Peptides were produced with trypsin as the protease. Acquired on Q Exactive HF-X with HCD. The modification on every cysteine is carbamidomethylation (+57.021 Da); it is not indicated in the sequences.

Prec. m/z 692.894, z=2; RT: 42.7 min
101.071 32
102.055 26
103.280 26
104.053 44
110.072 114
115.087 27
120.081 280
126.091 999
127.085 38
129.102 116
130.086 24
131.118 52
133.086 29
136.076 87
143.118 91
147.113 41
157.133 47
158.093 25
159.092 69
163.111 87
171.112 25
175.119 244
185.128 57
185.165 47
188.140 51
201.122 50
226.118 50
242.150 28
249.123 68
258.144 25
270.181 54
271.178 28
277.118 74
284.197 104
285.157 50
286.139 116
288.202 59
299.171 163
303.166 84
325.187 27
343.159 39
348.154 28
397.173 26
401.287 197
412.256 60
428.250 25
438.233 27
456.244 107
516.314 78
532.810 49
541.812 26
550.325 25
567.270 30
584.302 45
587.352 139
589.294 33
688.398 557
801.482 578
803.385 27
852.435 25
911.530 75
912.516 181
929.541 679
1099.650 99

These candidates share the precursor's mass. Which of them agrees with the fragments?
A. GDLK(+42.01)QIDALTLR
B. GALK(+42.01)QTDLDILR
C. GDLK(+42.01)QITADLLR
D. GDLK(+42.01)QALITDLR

C
b and y ions matched in the spectrum: 10 for A, 6 for B, 13 for C and 9 for D.

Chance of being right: 99%
Peak assignments:
mz,ion
101.07,immonium Q
126.09,immonium K(ac)-NH3
143.12,immonium K(ac)
158.09,y(1)-NH3
175.12,y(1)
242.15,int QI
258.14,a(3)
271.18,y(2)-NH3
284.20,int LK(+42.01)
286.14,b(3)
288.20,y(2)
299.17,int K(+42.01)Q
401.29,y(3)
412.26,int LK(+42.01)Q
428.25,a(4)
438.23,b(4)-H2O
456.24,b(4)
516.31,y(4)
541.81,y(9)-NH3++
550.33,y(9)++
584.30,b(5)
587.35,y(5)
688.40,y(6)
801.48,y(7)
911.53,y(8)-H2O
912.52,y(8)-NH3
929.54,y(8)
1099.65,y(9)